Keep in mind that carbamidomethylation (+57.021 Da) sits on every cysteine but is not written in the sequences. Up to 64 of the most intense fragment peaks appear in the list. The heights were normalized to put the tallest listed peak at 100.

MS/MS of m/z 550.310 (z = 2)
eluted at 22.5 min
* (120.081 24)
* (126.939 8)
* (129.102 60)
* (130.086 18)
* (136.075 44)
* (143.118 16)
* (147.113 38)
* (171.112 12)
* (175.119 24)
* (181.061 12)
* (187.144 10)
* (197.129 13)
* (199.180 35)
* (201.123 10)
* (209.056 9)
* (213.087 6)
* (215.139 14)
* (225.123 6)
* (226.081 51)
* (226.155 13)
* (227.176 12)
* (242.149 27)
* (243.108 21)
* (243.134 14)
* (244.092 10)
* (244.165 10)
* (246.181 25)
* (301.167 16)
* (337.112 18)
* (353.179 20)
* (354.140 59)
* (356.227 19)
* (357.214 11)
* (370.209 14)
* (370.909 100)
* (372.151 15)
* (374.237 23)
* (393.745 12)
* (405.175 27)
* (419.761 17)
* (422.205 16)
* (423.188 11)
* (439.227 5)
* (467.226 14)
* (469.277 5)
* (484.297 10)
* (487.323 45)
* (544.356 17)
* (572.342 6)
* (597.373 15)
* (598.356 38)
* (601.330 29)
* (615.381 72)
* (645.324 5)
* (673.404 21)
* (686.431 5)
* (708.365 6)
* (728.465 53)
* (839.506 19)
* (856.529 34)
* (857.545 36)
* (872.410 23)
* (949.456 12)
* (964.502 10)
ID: ENQIQLQVK
Confidence: 99%
Modifications: none | Chemical formula: C47H82N14O16 | Intensity explained: 44% | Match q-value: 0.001 | Order not fixed by the main ion series: E1-N2
Fragment assignments:
mz,ion
615.38,y_5
129.10,y_1-H2O
354.14,b_3-H2O
728.47,y_6
226.08,b_2-H2O
487.32,y_4
598.36,y_5-NH3
147.11,y_1
856.53,y_7
246.18,y_2
374.24,y_3
356.23,y_6-NH3²⁺
130.09,y_1-NH3
372.15,b_3
370.21,internal-QIQ
467.23,b_4-H2O
357.21,y_3-NH3
244.17,y_4²⁺
244.09,b_2
708.37,b_6-H2O
469.28,internal-QLQV

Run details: Protein digestion was performed with trypsin. Frag. method: HCD.